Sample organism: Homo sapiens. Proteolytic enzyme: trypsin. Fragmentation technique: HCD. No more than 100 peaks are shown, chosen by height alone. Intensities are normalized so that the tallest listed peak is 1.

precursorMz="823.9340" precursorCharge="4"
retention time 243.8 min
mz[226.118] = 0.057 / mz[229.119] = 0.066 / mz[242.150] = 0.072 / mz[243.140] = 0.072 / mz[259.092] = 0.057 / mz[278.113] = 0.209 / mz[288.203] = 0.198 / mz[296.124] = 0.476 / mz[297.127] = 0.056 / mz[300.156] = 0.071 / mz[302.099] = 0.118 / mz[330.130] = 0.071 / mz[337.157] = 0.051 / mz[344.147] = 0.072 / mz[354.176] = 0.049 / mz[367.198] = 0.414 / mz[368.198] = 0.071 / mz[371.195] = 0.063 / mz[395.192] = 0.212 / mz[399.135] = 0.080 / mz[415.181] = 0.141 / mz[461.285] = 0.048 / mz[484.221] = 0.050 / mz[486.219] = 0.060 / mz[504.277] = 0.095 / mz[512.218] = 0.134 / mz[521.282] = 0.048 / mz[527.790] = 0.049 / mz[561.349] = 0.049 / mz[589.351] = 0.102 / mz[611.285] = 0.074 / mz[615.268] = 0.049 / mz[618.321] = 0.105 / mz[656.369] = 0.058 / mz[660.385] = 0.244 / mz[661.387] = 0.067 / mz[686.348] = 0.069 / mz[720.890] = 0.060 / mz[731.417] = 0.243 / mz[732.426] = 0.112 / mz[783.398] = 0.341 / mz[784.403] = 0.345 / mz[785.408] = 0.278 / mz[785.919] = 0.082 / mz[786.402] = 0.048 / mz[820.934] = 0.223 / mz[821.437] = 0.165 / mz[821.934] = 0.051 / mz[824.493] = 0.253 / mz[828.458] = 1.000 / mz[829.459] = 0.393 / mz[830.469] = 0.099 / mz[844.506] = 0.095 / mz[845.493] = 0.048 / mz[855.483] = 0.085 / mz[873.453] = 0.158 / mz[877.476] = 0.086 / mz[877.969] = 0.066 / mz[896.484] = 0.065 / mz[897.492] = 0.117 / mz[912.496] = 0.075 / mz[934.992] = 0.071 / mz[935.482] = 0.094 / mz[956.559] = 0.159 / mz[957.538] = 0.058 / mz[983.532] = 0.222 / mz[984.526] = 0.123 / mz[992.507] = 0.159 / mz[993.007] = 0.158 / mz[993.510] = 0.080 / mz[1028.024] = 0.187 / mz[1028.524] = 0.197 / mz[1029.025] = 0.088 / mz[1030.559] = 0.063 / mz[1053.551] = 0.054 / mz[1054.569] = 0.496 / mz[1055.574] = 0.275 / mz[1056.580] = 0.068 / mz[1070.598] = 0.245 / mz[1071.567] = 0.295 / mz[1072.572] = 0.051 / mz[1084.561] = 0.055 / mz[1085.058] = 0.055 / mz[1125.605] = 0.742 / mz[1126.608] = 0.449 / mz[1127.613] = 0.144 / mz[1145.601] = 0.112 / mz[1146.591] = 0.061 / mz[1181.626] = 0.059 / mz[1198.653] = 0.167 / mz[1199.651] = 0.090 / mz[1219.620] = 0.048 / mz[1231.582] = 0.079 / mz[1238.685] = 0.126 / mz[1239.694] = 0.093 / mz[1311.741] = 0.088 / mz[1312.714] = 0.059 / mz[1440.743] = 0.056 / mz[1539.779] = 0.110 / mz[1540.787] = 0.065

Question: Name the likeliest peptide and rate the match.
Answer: (-17.03)-QSPVPILHGAAALADDLAEELQNKPLNSEIR
Estimated confidence: near certain, 99%
Could also be: none close

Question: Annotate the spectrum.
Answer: 288.203 y2, 504.277 y4, 618.321 y5, 828.458 y7, 956.559 y8, 1070.598 y9, 1198.653 y10, 1311.741 y11, 656.369 y11++, 720.890 y12++, 820.934 y14++, 877.476 y15++, 934.992 y16++, 992.507 y17++, 1028.024 y18++, 1084.561 y19++, 1219.620 y23++, 296.124 b3, 395.192 b4, 855.483 b8, 912.496 b9, 983.532 b10, 1054.569 b11, 527.790 b11++, 1125.605 b12, 1238.685 b13, 1539.779 b16, 1181.626 y10-NH3, 278.113 b3-H2O, 367.198 a4, 229.119 int(DL), 242.150 int(LQ), 259.092 int(EE), 300.156 int(LAD), 302.099 int(ADD), 330.130 int(AEE), 344.147 int(DDL), 371.195 int(ELQ), 415.181 int(LADD), 461.285 int(PILH), 297.127 b3 isotope, 368.198 a4 isotope, 821.437 y14++ isotope, 821.934 y14++ 2nd isotope, 829.459 y7 isotope, 830.469 y7 2nd isotope, 993.007 y17++ isotope, 993.510 y17++ 2nd isotope, 1028.524 y18++ isotope, 1029.025 y18++ 2nd isotope, 1055.574 b11 isotope, 1056.580 b11 2nd isotope, 1085.058 y19++ isotope, 1126.608 b12 isotope, 1127.613 b12 2nd isotope, 1199.651 y10 isotope, 1239.694 b13 isotope, 1540.787 b16 isotope

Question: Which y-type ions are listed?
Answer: y2, y4, y5, y7, y8, y9, y10, y11, y12, y14, y15, y16, y17, y18, y19 and y23.

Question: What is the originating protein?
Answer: MAGUK p55 subfamily member 7 (MPP7, Q5T2T1), residues 63 to 93.

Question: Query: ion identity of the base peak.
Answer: Identity of m/z 828.458: y7 - the last 7 residues (PLNSEIR), charge 1+.